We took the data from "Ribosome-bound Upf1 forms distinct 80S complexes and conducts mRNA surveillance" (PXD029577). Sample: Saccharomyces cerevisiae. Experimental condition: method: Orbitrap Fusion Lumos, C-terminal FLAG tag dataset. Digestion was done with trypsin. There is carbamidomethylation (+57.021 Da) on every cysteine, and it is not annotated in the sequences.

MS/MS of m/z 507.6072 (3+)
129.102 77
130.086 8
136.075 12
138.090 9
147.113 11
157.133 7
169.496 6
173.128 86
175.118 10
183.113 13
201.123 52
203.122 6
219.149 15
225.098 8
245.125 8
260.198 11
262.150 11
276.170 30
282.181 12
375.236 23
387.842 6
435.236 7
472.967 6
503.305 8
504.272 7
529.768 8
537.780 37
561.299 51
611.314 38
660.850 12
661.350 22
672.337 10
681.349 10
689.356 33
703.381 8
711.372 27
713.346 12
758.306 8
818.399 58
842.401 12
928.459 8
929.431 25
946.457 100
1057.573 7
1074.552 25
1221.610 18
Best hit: VTVFKQEQGEISR 0.99
Calculated mass: 1519.7995 Da
Explained intensity: 69%
Cleavages seen: 12 of 12
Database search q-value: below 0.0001
Species: Saccharomyces cerevisiae
Precursor neutral mass: 1519.800 Da
Residues the ladder does not order: none
Identified fragments:
129.102 77 ?
130.086 8 ?
136.075 12 ?
138.090 9 ?
147.113 11 ?
157.133 7 ?
169.496 6 ?
173.128 86 a2
175.118 10 y1
183.113 13 b2-H2O
201.123 52 b2
203.122 6 ?
219.149 15 ?
225.098 8 ?
245.125 8 y2-NH3
260.198 11 ?
262.150 11 y2
276.170 30 int. FK
282.181 12 b3-H2O
375.236 23 y3
387.842 6 ?
435.236 7 ?
472.967 6 ?
503.305 8 ?
504.272 7 y4
529.768 8 ?
537.780 37 y9++
561.299 51 y5
611.314 38 y10++
660.850 12 y11++
661.350 22 ?
672.337 10 ?
681.349 10 ?
689.356 33 y6
703.381 8 ?
711.372 27 y12++
713.346 12 ?
758.306 8 ?
818.399 58 y7
842.401 12 ?
928.459 8 ?
929.431 25 y8-NH3
946.457 100 y8
1057.573 7 ?
1074.552 25 y9
1221.610 18 y10